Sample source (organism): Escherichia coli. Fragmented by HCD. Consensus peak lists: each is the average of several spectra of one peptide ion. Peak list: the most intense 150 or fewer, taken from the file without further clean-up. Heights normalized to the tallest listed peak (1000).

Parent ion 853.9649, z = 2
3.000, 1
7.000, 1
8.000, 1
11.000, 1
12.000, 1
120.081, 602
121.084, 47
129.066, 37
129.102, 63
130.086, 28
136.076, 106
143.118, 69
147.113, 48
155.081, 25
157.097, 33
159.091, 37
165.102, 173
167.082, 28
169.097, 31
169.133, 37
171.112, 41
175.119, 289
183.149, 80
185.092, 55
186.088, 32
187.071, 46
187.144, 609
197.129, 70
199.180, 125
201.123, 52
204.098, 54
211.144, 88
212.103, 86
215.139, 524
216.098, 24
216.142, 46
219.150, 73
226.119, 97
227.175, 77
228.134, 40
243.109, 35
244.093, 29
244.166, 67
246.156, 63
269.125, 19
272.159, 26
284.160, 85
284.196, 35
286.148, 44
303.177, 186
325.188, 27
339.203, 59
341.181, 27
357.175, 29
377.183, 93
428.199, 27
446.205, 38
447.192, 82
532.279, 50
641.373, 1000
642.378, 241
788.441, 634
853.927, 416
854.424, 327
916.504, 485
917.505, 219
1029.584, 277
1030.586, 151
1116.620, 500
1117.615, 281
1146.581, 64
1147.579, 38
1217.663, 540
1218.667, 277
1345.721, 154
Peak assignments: [(120.08, "imm F"), (121.08, "imm F isotope"), (175.12, "y1"), (187.14, "a2"), (197.13, "b2-H2O"), (201.12, "internal-SL"), (215.14, "b2"), (216.14, "b2 isotope"), (226.12, "internal-PQ"), (286.15, "y2-NH3"), (303.18, "y2"), (339.20, "internal-PQI"), (377.18, "internal-FQT"), (641.37, "y5"), (642.38, "y5 isotope"), (788.44, "y6"), (916.50, "y7"), (917.51, "y7 isotope"), (1029.58, "y8"), (1030.59, "y8 isotope"), (1116.62, "y9"), (1117.62, "y9 isotope"), (1146.58, "b10-NH3"), (1147.58, "b10-NH3 isotope"), (1217.66, "y10"), (1218.67, "y10 isotope"), (1345.72, "y11")]
Matches:
1. TLFQTSLQFPQIQR, almost certain, 99%
Mods: none | Elemental formula: C78H123N21O22 | Calculated mass: 1705.9152 Da | Share of listed intensity explained: 72% | Bonds covered: 10 of 13 | From protein: Fumarate reductase flavoprotein subunit (frdA, P00363) | Protein's organism: Escherichia coli